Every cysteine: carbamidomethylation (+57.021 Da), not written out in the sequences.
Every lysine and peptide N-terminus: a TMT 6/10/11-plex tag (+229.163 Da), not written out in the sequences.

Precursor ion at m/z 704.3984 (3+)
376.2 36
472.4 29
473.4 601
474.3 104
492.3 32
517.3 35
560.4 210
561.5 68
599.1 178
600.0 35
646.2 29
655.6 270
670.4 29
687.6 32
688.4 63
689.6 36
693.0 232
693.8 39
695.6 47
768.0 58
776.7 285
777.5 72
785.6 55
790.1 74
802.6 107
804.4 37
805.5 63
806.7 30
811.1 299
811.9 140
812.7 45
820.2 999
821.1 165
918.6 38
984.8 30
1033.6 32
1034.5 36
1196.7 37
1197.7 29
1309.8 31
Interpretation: ELSFVLDYINQSPK, 99%
Molecular formula: C92[13C]8H157N19[15N]2O28 | Intensity explained: 75% | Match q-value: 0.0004 | Protein match: WD repeat-containing protein 75 (WDR75, Q8IWA0) | Location: 146-159 | Protein's organism: Homo sapiens
Marked peaks: {"376.2": "y1", "472.4": "b2", "473.4": "y2", "474.3": "y2 iso1", "517.3": "b7^2+", "560.4": "y3", "561.5": "y3 iso1", "599.1": "b8^2+", "655.6": "b9^2+", "670.4": "y4-18", "776.7": "b11^2+", "785.6": "y5-17", "802.6": "y5", "805.5": "b5", "806.7": "b5 iso1", "811.1": "b12-18^2+", "820.2": "b12^2+", "918.6": "b6", "1033.6": "b7", "1196.7": "b8", "1197.7": "b8 iso1", "1309.8": "b9"}

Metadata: Source organism: Homo sapiens. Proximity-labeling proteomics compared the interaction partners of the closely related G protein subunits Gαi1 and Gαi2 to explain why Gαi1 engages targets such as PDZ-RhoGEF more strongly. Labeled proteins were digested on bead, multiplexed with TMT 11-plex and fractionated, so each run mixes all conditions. On-bead tryptic digestion of proximity-labeled proteins, TMT 11-plex labeling, high-pH reversed-phase fractionation into eight fractions; nanoLC C18 50 cm, Orbitrap Fusion with multinotch SPS-MS3 quantitation. Digestion protease: trypsin. Mass spectrometer Orbitrap Fusion, fragmentation CID. The fragment scans are low resolution (about ±0.5 m/z).